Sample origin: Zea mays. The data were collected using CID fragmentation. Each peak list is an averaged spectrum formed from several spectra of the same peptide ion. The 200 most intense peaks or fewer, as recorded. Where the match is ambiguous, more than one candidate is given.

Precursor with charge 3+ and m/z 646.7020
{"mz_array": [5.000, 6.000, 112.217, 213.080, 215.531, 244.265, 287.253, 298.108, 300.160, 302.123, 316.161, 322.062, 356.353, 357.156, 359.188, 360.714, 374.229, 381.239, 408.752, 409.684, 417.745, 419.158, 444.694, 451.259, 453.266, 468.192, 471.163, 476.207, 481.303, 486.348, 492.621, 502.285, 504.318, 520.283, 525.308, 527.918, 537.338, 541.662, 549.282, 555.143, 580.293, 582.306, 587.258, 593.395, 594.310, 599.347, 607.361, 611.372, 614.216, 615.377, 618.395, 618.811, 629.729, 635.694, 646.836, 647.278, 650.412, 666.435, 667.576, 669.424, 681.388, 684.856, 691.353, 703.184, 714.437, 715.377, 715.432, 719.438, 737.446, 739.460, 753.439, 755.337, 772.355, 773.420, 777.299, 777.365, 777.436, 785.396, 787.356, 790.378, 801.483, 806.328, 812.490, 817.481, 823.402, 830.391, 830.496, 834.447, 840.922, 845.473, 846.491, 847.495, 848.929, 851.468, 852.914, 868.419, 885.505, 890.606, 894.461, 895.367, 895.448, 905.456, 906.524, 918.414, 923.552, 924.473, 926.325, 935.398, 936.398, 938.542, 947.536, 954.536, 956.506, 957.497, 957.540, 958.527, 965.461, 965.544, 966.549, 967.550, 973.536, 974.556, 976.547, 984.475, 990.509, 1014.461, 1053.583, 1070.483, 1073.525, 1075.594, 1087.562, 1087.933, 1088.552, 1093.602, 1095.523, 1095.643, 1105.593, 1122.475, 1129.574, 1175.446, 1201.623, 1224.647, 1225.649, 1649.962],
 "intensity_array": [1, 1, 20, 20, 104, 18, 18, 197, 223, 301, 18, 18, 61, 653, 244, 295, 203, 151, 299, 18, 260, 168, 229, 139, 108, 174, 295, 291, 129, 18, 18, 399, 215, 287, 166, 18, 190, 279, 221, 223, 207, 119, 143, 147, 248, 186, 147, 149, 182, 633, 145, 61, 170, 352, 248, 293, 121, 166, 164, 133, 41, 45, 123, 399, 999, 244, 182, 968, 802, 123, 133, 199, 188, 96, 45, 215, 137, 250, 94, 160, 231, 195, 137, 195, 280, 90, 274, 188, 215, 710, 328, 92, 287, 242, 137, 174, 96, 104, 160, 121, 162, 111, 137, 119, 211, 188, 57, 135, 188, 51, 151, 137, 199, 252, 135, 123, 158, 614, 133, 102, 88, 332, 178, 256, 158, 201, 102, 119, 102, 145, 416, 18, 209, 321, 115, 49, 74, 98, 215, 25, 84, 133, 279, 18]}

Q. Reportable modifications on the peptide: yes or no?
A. No, there is none to report.

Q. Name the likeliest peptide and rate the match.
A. IPLGLVGSPMQMVLQNIK
Estimated confidence: secure
Not ruled out: none

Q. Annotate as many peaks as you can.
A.
ion	m/z
int(PMQ)	357.156
y3	374.229
b4	381.239
y4	502.285
int(PLGLVG)	537.338
int(PMQMV)	587.258
b6	593.395
y5	615.377
b7	650.412
y6	714.437
y6 M+1	715.432
b8-H2O	719.438
b8	737.446
y7	845.473
b10-H2O	947.536
y8-NH3	956.506
b10	965.544
b10 M+1	966.549
b10 M+2	967.550
y8	973.536
b11-H2O	1075.594
y9-NH3	1087.562
y9-NH3 M+1	1088.552
b11	1093.602
y10	1201.623
b12	1224.647

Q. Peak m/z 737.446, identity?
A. The peak at m/z 737.446 is assigned to b8, which represents the first 8 residues (IPLGLVGS), charge 1+.